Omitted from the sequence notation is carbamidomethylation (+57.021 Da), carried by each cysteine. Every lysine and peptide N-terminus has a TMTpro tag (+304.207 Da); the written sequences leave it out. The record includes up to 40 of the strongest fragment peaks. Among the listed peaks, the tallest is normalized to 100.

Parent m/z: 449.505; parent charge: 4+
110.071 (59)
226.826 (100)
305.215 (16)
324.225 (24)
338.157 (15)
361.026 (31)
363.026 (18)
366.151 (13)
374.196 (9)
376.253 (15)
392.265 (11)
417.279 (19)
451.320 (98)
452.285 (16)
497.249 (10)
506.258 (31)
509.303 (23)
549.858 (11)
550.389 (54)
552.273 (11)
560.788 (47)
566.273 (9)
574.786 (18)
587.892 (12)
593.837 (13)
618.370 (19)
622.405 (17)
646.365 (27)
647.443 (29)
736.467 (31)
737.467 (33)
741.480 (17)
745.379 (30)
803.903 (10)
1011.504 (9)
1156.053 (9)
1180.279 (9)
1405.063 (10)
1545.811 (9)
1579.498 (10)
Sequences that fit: {"FGHHGGNHPVK": "near certain, 99%"}
Molecular formula: C69[13C]14H125N21[15N]4O19
Calculated monoisotopic mass: 1793.9935 Da
Bonds covered: 7 of 10
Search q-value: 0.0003
Neutral mass: 1793.991 Da
Peak identities: 451.320 y1, 550.389 y2, 647.443 y3, 324.225 y3++, 452.285 b1, 509.303 b2, 646.365 b3, 1011.504 b7, 506.258 b7++, 574.786 b8++, 497.249 b7-H2O++, 566.273 b8-NH3++, 618.370 a3, 366.151 internal-HGGN, 110.071 H immonium, 305.215 tag ion

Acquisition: Protease for the digest: trypsin. Acquisition instrument: Orbitrap Fusion Lumos.